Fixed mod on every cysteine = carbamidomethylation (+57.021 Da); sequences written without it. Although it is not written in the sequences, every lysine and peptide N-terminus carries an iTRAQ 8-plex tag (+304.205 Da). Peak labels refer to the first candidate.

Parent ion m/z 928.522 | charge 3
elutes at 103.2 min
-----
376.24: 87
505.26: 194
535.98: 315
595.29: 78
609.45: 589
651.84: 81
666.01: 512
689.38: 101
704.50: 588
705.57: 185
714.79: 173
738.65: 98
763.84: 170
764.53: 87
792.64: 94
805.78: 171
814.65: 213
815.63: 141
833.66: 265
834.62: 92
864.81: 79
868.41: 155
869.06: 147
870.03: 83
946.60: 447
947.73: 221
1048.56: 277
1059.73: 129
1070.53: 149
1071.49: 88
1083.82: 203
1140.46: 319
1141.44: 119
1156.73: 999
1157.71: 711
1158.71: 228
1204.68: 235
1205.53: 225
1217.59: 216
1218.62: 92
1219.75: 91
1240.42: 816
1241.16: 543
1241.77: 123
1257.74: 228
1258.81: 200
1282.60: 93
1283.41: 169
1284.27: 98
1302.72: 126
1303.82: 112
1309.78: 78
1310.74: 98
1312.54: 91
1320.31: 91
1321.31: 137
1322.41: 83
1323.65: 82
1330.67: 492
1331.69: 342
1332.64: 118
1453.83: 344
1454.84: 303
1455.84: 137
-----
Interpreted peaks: 376.24 b1 | 505.26 b2 | 535.98 b7++ | 609.45 b8++ | 666.01 b9++ | 689.38 b4 | 704.50 y6 | 705.57 y6 13C | 763.84 b11++ | 814.65 b12++ | 946.60 y8 | 947.73 y8 13C | 1048.56 y18++ | 1059.73 y9 | 1070.53 b7 | 1071.49 b7 13C | 1083.82 y19++ | 1140.46 y20++ | 1156.73 y10 | 1157.71 y10 13C | 1204.68 y21++ | 1217.59 b8 | 1218.62 b8 13C | 1257.74 y11 | 1258.81 y11 13C | 1302.72 a9 | 1330.67 b9 | 1331.69 b9 13C | 1453.83 y13 | 1454.84 y13 13C
Proposed peptides:
1. AELATEEFLPVTPILEGFVILR with a sodium ion in place of a proton (+21.982 Da) (unlocalised) (90%)
From protein: 26S proteasome non-ATPase regulatory subunit 2 (Psmd2, Q4FZT9) | Location: 880-901

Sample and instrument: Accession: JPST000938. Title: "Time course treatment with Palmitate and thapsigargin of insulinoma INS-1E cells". Organism of origin: Rattus rattus. Enzyme: trypsin. Acquisition: CID on LTQ Orbitrap Velos. Fragment masses are of low resolution, good to about 0.5 m/z.